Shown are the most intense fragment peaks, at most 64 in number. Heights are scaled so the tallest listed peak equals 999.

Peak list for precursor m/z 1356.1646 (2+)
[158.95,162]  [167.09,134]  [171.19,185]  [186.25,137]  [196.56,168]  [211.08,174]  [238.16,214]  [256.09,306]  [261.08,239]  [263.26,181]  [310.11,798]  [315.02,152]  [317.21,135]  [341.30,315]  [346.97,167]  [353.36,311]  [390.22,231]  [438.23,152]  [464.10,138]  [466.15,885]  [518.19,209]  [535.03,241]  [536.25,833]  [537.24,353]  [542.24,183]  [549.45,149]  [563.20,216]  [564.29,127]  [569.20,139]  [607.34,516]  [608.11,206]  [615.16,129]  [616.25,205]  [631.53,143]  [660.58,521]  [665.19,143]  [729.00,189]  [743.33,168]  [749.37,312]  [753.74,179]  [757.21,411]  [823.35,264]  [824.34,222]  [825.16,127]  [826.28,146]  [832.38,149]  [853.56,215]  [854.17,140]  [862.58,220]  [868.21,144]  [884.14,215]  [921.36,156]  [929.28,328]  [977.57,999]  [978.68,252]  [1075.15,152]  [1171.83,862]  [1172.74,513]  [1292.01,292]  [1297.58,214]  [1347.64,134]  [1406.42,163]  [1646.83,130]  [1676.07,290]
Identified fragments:
ion	m/z
y2	310.11
y4	536.25
y5	607.34
y7	749.37
y19²⁺	929.28
y20²⁺	977.57
y24²⁺	1171.83
b2	158.95
b3	256.09
b5	466.15
b6	563.20
b7	660.58
b8	757.21
y4-H2O	518.19
b3-H2O	238.16
a5	438.23
y4 M+1	537.24
Possible identities: {"ASPLPPPPPPPGAEPAC(cam)PGSSAAAPEYK selected as M+1": "90%"}
Modified residues: carbamidomethylation on C17
Chemical formula: C122H184N30O38S
Calculated monoisotopic mass: 2709.3109 Da
Share of listed intensity explained: 47%
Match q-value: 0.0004
Observed mass: 2710.315 Da (M+1 peak)
Order taken from the database: A1-S2, P10-S21, P25-E26, Y27-K28

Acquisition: The proteins were cleaved with trypsin. Fragmentation technique: HCD. MS2 resolution: low (0.5 m/z tolerance).